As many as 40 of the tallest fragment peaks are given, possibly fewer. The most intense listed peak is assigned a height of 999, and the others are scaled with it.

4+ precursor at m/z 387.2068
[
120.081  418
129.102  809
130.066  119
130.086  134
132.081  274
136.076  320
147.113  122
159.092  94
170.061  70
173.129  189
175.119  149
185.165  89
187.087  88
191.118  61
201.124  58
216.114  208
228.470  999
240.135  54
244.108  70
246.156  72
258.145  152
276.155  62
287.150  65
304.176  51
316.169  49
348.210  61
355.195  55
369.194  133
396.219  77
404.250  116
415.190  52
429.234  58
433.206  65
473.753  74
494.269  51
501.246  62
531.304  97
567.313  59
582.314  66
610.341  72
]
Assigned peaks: y1 at 147.113, y2 at 276.155, y3 at 404.250, y4 at 567.313, y7 2+ at 473.753, y7 3+ at 316.169, b2 at 244.108, b4 at 501.246, b6 2+ at 369.194, y1-H2O at 129.102, y1-NH3 at 130.086, y2-H2O at 258.145, y2-NH3 2+ at 130.066, y6-H2O 2+ at 396.219, a2 at 216.114, int(KEVH) at 494.269, immonium Y at 136.076, immonium W at 159.092
Candidate peptides:
1. GWKEVHELYKEK, 99%
Mods: none; Intensity explained: 46%; Backbone bonds with an ion: 8 of 11; Source protein: RNA-binding protein RO60 (RO60, P10155); Position in protein: 205-216; Protein's organism: Homo sapiens

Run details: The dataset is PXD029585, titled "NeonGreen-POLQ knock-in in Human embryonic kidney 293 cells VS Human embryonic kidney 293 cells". The sample derives from Homo sapiens. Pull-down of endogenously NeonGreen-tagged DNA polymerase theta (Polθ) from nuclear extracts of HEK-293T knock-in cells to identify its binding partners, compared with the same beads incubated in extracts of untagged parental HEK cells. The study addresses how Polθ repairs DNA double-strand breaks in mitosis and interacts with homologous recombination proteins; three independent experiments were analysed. Experimental condition: strain: HEK-293T; material: nuclear extract; extract: mNeonGreen-Trap immunoprecipitation. Protein cleavage by trypsin. Spectra were acquired by HCD fragmentation; the instrument was Orbitrap Exploris 480.